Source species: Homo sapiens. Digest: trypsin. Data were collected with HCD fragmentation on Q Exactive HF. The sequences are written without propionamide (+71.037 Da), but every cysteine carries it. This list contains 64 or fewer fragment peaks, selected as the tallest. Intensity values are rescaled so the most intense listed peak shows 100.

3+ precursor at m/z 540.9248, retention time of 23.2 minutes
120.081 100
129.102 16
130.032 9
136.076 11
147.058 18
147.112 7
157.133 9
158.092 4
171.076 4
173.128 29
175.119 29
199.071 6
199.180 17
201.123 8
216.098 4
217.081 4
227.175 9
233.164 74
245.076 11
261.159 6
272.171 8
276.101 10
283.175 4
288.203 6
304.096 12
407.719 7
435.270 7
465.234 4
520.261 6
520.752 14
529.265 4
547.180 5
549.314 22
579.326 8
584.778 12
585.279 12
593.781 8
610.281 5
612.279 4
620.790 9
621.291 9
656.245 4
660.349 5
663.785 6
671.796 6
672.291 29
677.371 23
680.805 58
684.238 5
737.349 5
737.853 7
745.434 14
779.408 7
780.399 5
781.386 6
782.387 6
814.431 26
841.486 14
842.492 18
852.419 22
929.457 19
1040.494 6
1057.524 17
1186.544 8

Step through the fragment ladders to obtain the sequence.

At charge 3+, a precursor m/z of 540.9248 gives a neutral mass of 1619.753 Da.

The y-ion series, read from the C-terminus, with a start of 19.018 (water plus a proton):
y1 175.119: +156.101 = R
y2 288.203: +113.084 = L/I
y3 435.270: +147.067 = F
y4 549.314: +114.044 = N
y5 677.371: +128.057 = Q
y6 814.431: +137.060 = H
y7 929.457: +115.026 = D
y8 1057.524: +128.067 = Q
Mass difference, last y ion to MH+: 563.24 = an unassigned stretch

Together the steps give <563.24>QDHQNFLR, with each open stretch written as its mass. I and L are not distinguished.

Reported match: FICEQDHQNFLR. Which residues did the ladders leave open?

563.24 = FIC[+71.0371]E (calculated 563.241)
Calculated mass 1619.751 Da; observed 1619.753 Da.

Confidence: 99%
Explained peaks:
* 120.081 = imm F
* 158.092 = y1-NH3
* 175.119 = y1
* 233.164 = a2
* 261.159 = b2
* 276.101 = internal CE-CO
* 288.203 = y2
* 304.096 = internal CE
* 407.719 = y6 2+
* 435.270 = y3
* 465.234 = y7 2+
* 520.261 = y8-H2O 2+
* 520.752 = y8-NH3 2+
* 529.265 = y8 2+
* 547.180 = internal CEQD
* 549.314 = y4
* 584.778 = y9-H2O 2+
* 585.279 = y9-H2O 2+ isotope
* 593.781 = y9 2+
* 660.349 = y5-NH3
* 671.796 = y10-H2O 2+
* 672.291 = y10-NH3 2+
* 677.371 = y5
* 680.805 = y10 2+
* 737.349 = y11 2+
* 737.853 = y11 2+ isotope
* 814.431 = y6
* 929.457 = y7
* 1040.494 = y8-NH3
* 1057.524 = y8